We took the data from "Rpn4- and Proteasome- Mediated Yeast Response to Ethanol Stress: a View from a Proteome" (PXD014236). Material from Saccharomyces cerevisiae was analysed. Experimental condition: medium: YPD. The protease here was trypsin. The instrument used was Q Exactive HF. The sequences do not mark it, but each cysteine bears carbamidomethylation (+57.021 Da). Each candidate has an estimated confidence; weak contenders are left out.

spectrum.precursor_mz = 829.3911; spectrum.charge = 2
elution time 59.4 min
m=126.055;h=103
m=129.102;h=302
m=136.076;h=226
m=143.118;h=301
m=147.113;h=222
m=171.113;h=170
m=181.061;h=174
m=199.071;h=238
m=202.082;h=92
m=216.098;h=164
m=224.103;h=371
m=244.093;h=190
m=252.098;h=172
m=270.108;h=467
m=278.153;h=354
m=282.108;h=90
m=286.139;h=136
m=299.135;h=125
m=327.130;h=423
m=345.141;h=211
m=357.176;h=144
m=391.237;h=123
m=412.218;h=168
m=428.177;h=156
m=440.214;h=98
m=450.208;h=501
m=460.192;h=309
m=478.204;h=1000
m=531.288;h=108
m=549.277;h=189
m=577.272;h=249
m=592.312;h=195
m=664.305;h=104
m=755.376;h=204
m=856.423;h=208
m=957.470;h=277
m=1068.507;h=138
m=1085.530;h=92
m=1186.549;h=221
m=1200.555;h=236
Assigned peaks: 147.11 y1 +K, 278.15 y2 +M, 391.24 y3 +I, 592.31 y5 +NS, 755.38 y6 +Y, 856.42 y7 +T, 957.47 y8 +T, 1085.53 y9 +Q, 1200.56 y10 +D, 345.14 b4, 129.10 y1-H2O, 1068.51 y9-NH3, 199.07 b2-H2O, 270.11 b3-H2O, 327.13 b4-H2O, 440.21 b5-H2O, 143.12 int(GI-CO), 171.11 int(GI), 202.08 int(NS), 216.10 int(SAG), 244.09 int(DQ), 286.14 int(GID), 357.18 int(IDQ), 136.08 imm(Y)
Interpretation: ESAGIDQTTYNSIMK
Estimated probability: 99%
Other candidates: none found
Modified residues: none; Formula: C69H112N18O27S; Calculated monoisotopic mass: 1656.7665 Da; Precursor error: +0.7 ppm; Share of listed intensity explained: 56%; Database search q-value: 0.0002; Taxon: Saccharomyces cerevisiae; Neutral mass: 1656.768 Da; Residues the ladder does not order: E1-G4, N11-S12